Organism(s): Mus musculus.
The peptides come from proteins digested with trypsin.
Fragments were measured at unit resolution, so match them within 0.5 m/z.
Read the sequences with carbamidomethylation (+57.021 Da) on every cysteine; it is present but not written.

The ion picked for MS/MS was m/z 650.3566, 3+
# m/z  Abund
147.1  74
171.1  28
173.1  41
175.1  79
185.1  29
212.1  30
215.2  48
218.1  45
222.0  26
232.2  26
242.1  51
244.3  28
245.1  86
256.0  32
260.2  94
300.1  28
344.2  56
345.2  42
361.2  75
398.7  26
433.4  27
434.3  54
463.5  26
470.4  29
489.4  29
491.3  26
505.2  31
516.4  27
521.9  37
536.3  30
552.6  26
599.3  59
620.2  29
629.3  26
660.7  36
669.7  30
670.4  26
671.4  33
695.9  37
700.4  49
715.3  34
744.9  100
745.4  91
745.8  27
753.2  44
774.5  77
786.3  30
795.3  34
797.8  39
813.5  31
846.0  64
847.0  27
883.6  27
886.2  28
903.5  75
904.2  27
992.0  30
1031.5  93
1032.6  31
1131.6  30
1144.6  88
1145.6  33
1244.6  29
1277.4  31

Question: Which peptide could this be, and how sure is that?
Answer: MKTTPFVIKEQIGDSVR (99%)

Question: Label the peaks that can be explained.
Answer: y1 (175.1); a2 (232.2); b2-H2O (242.1); b2 (260.2); y3 or b3 (361.2); y9²⁺ (516.4); y6-NH3 (629.3); y12²⁺ (695.9); y7 (774.5); y14²⁺ or b14²⁺ (795.3); y8 (903.5); y9 (1031.5); y9+i (1032.6); y10 (1144.6); y10+i (1145.6)

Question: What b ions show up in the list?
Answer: b2.

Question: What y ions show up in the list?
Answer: y1, y7, y8, y9, y10 and y12.

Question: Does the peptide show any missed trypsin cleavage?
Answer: Yes; the enzyme missed 2, after K2 and K9.

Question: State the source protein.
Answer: Interferon alpha/beta receptor 2 (Ifnar2, O35664), residues 166 to 182; number of other genes with the same peptide: 1.